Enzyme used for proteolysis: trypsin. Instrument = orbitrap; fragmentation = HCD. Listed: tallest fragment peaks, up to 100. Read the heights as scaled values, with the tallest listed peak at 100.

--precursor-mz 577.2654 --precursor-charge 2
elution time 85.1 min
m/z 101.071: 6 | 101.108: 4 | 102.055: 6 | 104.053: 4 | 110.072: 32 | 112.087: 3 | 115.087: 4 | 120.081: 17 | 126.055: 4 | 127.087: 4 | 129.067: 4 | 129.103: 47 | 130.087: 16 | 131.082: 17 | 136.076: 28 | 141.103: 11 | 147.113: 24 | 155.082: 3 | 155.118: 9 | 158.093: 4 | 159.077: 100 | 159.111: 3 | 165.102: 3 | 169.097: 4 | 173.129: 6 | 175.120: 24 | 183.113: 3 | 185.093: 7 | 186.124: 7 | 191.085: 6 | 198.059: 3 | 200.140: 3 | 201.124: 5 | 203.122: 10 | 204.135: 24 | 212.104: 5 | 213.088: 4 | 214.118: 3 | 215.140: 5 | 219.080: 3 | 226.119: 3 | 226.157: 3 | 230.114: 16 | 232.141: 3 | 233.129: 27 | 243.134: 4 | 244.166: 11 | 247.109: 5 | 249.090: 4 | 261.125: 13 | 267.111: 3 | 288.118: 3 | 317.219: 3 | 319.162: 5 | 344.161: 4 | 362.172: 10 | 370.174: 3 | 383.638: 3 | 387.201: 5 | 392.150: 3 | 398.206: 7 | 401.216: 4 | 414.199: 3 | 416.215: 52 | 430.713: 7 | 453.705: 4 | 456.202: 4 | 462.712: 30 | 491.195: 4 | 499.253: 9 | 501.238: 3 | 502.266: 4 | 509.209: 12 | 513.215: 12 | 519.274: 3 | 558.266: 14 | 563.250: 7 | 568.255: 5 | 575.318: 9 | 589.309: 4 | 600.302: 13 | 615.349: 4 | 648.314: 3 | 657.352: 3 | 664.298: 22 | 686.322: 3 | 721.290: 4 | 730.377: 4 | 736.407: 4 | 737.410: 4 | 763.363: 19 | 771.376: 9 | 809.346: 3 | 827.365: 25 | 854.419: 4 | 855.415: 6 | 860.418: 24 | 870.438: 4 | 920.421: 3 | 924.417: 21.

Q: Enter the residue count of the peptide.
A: Residue count: 11.

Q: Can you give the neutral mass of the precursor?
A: Multiplying (m/z − 1.00728) by 2 gives a neutral mass of 1152.516 Da.

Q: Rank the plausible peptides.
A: {"TGAPYTM[+15.9949]PDGK": "99%"}

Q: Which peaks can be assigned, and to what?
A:
m/z 147.113: y1
m/z 204.135: y2
m/z 319.162: y3
m/z 416.215: y4
m/z 563.250: y5
m/z 664.298: y6
m/z 827.365: y7
m/z 924.417: y8
m/z 462.712: y8^2
m/z 159.077: b2
m/z 230.114: b3
m/z 129.103: y1-H2O
m/z 130.087: y1-NH3
m/z 186.124: y2-H2O
m/z 398.206: y4-H2O
m/z 499.253: y5-CH4SO
m/z 600.302: y6-CH4SO
m/z 763.363: y7-CH4SO
m/z 809.346: y7-H2O
m/z 860.418: y8-CH4SO
m/z 430.713: y8-CH4SO^2
m/z 453.705: y8-H2O^2
m/z 212.104: b3-H2O
m/z 131.082: a2
m/z 568.255: precursor-H2O^2
m/z 101.071: internal-GA-CO
m/z 129.067: internal-GA
m/z 141.103: internal-AP-CO
m/z 169.097: internal-AP
m/z 185.093: internal-PD-CO
m/z 213.088: internal-PD
m/z 226.119: internal-GAP
m/z 233.129: internal-PY-CO
m/z 249.090: internal-TM[+15.9949]
m/z 261.125: internal-PY
m/z 344.161: internal-PYT-H2O
m/z 362.172: internal-PYT
m/z 509.209: internal-PYTM[+15.9949]
m/z 721.290: internal-PYTM[+15.9949]PD
m/z 101.108: immonium K
m/z 104.053: immonium M
m/z 136.076: immonium Y

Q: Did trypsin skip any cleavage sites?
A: None present.

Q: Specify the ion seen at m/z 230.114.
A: The peak at m/z 230.114 is b3: the first 3 residues (TGA), charge 1+.

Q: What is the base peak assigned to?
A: The signal at m/z 159.077 is annotated b2: the first 2 residues (TG), charge 1+.